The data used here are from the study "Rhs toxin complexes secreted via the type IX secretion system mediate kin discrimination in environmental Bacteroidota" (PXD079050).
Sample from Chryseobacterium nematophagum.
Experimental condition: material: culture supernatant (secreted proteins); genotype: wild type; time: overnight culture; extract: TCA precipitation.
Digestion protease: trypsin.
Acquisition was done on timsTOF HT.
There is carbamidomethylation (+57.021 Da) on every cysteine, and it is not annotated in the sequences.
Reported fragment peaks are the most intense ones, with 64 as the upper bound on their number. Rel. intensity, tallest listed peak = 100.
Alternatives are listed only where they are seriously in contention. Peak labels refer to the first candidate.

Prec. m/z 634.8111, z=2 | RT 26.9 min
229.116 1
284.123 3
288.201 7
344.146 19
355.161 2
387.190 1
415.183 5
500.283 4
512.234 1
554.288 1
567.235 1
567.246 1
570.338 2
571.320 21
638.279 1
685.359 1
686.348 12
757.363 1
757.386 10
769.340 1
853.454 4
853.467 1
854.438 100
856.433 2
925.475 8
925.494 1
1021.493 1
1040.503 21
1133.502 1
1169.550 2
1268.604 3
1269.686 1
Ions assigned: {"229.116": "b2", "284.123": "int N[+0.9840]AP", "288.201": "y2", "344.146": "b3", "355.161": "int N[+0.9840]APA", "387.190": "a4", "415.183": "b4", "500.283": "y4", "512.234": "b5", "571.320": "y5", "686.348": "y6", "757.386": "y7", "769.340": "b8", "854.438": "y8", "925.475": "y9", "1040.503": "y10", "1169.550": "y11"}
Top hit: VEN[+0.9840]APADAPN[+0.9840]IR
Probability: 0.99
Next best: none
Modifications: deamidation on N3 and deamidation on N10 | Elemental formula: C53H85N15O21 | Precursor error: +2.5 ppm | Matched intensity: 90% | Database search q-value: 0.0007 | Source protein: DUF4377 domain-containing protein (D1632_13640, A0A3M7LC77) | Location: 48-59 | Taxon: Chryseobacterium nematophagum | Order taken from the database: P9-N10, I11-R12